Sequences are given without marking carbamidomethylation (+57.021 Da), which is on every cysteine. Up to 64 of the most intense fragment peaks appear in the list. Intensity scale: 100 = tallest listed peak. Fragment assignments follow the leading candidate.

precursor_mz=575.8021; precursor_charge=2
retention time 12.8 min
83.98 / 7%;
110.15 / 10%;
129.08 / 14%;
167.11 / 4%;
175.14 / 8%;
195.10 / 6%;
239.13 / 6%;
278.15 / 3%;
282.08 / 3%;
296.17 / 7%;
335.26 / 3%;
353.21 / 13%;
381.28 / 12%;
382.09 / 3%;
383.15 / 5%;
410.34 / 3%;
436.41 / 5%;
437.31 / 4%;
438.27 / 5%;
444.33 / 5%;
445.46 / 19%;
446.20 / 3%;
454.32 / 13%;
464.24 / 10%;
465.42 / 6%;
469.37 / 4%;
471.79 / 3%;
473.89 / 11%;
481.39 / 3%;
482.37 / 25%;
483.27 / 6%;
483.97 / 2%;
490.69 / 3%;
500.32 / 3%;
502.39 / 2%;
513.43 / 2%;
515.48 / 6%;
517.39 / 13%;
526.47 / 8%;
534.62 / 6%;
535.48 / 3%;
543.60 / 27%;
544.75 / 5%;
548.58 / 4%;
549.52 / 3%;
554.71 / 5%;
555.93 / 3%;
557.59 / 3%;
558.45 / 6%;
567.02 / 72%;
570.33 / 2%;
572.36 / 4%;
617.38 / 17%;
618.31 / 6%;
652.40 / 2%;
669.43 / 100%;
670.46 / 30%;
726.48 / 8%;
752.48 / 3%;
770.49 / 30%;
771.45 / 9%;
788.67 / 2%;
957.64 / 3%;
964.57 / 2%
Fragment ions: y1 +R 175.14, y4 +PTA 444.33, y5 +A 515.48, y6 +G 572.36, y7 +P 669.43, y7(2+) 335.26, y8 +T 770.49, y10 +GH 964.57, b4 381.28, b5 +T 482.37, y7-NH3 652.40, y8-H2O 752.48, y9-H2O(2+) 445.46, y10-H2O(2+) 473.89, y11-H2O(2+) 517.39, b5-H2O 464.24, a4 353.21, a5 or y9(2+) 454.32, prec-H2O(2+) 567.02, immonium H 110.15, b4 isotope 382.09, b5 isotope 483.27, y7 isotope 670.46, y8 isotope 771.45
Likeliest peptide: VSGHTPGAPTAR [secure]
Monoisotopic mass: 1149.5891 Da | Explained intensity: 66% | From protein: Uncharacterized protein (TGME49_271090, S8F1J0) | Protein positions: 193-204 | Taxon: Toxoplasma gondii | Precursor neutral mass: 1149.590 Da | Stretches of unproven order: V1-S2, G3-H4, P9-A11

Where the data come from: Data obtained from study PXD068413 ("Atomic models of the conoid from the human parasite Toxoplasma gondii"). Material from Toxoplasma gondii was analysed. Peptides were generated by digestion with trypsin. Analysis was carried out on Orbitrap Eclipse. Fragment masses are of low resolution, good to about 0.5 m/z.